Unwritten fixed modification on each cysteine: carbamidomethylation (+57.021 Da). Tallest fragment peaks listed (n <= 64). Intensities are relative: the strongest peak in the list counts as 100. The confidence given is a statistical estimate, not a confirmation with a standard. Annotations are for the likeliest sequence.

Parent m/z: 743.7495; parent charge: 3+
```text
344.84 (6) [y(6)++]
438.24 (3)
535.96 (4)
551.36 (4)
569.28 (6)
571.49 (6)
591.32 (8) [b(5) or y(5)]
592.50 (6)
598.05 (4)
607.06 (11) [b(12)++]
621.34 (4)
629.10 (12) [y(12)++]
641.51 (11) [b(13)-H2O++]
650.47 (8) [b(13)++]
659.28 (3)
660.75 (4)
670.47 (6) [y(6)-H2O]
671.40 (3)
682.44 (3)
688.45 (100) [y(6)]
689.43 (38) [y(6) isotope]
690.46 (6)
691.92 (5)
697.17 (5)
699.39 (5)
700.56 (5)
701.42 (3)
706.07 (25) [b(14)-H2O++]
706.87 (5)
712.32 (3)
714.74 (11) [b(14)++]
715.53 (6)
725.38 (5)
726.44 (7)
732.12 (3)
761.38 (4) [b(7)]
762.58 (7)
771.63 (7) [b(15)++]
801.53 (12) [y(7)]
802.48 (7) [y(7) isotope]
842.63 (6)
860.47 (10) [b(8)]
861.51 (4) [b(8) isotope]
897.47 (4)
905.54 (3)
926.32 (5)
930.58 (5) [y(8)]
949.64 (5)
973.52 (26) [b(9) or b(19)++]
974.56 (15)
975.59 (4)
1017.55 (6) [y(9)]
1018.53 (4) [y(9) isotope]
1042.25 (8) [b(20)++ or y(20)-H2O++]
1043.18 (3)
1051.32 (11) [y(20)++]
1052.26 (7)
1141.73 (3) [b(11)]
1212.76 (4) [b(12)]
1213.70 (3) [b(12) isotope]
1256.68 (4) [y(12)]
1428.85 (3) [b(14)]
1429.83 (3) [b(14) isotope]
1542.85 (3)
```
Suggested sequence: KSYPDAVVLPAASELPPPLHK
Match probability: 0.99
Molecular formula: C104H165N25O29
Bonds covered: 9 of 20
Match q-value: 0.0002
Organism: Mycobacterium tuberculosis
Neutral mass: 2228.227 Da

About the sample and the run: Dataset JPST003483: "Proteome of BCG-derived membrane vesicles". The biological source of the sample is Mycobacterium tuberculosis variant bovis BCG. Conditions of this sample: strain: BCG; material: membrane vesicles; extract: SDS-PAGE in-gel tryptic digest. Proteolysis was carried out with trypsin. MS/MS acquired on LTQ Orbitrap Velos Pro. MS2 resolution: low (0.5 m/z tolerance).